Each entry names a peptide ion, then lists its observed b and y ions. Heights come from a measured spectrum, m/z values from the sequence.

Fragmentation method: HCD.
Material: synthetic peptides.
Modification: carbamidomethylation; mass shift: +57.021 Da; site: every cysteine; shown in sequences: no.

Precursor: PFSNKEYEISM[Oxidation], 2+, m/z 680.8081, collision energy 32
166.053 | 61% [y1] / 245.128 | 16% [b2] / 253.085 | 100% [y2] /
332.160 | 7% [b3] / 366.169 | 8% [y3] / 446.203 | 8% [b4] /
495.212 | 2% [y4] / 498.227 | 6% [b8++] / 554.769 | 2% [b9++] /
574.298 | 10% [b5] / 598.285 | 2% [b10++] / 703.341 | 10% [b6] /
866.404 | 10% [b7] / 915.413 | 3% [y7] / 995.447 | 29% [b8] /
1029.456 | 2% [y8] / 1108.531 | 20% [b9] / 1116.488 | 11% [y9] /
1195.563 | 4% [b10] / 1263.556 | 6% [y10]

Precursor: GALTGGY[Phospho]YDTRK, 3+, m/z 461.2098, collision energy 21
129.066 | 5% [b2] / 202.634 | 1% [y3++] / 242.150 | 7% [b3] /
343.198 | 5% [b4] / 404.262 | 2% [y3] / 491.705 | 6% [y7++] /
520.216 | 58% [y8++] / 570.740 | 100% [y9++] / 627.282 | 38% [y10++] /
1039.424 | 1% [y8]

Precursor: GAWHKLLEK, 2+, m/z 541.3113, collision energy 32
129.066 | 13% [b2] / 147.113 | 82% [y1] / 276.155 | 40% [y2] /
315.145 | 8% [b3] / 347.195 | 3% [b6++] / 384.242 | 70% [y6++] /
389.239 | 27% [y3] / 403.737 | 7% [b7++] / 452.204 | 33% [b4] /
477.282 | 100% [y7++] / 502.324 | 42% [y4] / 512.801 | 20% [y8++] /
580.299 | 28% [b5] / 630.419 | 61% [y5] / 693.383 | 33% [b6] /
767.477 | 74% [y6] / 806.467 | 27% [b7] / 935.510 | 25% [b8] /
953.557 | 16% [y7]

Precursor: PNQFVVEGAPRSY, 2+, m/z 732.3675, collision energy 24
182.081 | 4% [y1] / 212.103 | 53% [b2] / 340.162 | 86% [b3] /
425.214 | 1% [y3] / 487.230 | 55% [b4] / 522.267 | 70% [y4] /
586.298 | 55% [b5] / 593.304 | 14% [y5] / 598.315 | 7% [b11++] /
626.820 | 5% [y11++] / 641.831 | 10% [b12++] / 650.326 | 80% [y6] /
683.841 | 5% [y12++] / 685.367 | 24% [b6] / 779.368 | 72% [y7] /
814.409 | 15% [b7] / 871.431 | 3% [b8] / 878.437 | 100% [y8] /
942.468 | 13% [b9] / 977.505 | 56% [y9] / 1124.573 | 39% [y10] /
1252.632 | 22% [y11] / 1366.675 | 7% [y12]

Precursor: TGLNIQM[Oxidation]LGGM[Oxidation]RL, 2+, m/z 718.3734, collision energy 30
159.076 | 13% [b2] / 272.160 | 30% [b3] / 288.203 | 13% [y2] /
386.203 | 69% [b4] / 469.233 | 8% [y8++] / 492.260 | 17% [y4] /
499.287 | 32% [b5] / 549.281 | 74% [y5] / 582.797 | 14% [y10++] /
639.339 | 10% [y11++] / 662.365 | 41% [y6] / 809.401 | 56% [y7] /
937.459 | 100% [y8] / 1050.543 | 31% [y9] / 1164.586 | 26% [y10]